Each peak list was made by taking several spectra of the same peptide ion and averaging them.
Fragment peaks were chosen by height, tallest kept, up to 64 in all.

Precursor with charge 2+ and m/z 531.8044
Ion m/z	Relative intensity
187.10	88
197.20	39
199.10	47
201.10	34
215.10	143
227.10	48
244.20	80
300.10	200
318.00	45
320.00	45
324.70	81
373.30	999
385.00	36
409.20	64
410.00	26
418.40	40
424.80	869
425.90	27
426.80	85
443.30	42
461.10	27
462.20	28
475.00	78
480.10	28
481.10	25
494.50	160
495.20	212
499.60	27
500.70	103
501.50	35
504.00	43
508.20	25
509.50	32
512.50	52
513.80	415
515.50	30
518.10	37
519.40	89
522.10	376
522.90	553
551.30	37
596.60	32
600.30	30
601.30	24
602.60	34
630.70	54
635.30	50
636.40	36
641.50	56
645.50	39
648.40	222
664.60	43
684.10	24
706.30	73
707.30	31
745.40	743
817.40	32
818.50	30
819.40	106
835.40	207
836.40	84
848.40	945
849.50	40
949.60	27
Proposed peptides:
1. ITCPPPPIPK (0.99)
Modifications: none | Monoisotopic mass: 1061.5943 Da | Matched intensity: 65% | Cleavages seen: 6 of 9 | Source protein: Beta-2-glycoprotein 1 (Apoh, P26644) | Taxon: Rattus norvegicus
Peak identities: 187.10 (a(2)); 215.10 (b(2)); 227.10 (y(2)-NH3); 244.20 (y(2)); 300.10 (b(3)-H2O); 324.70 (y(6)++); 373.30 (y(7)++); 424.80 (y(8)++); 495.20 (b(5)-NH3); 522.90 (p-H2O++); 551.30 (y(5)); 648.40 (y(6)); 706.30 (b(7)); 707.30 (b(7) iso1); 745.40 (y(7)); 819.40 (b(8)); 848.40 (y(8)); 849.50 (y(8) iso1)

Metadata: The sample is from Rattus norvegicus. The experiment used CID for fragmentation. Expect fragment mass errors of up to 0.5 m/z.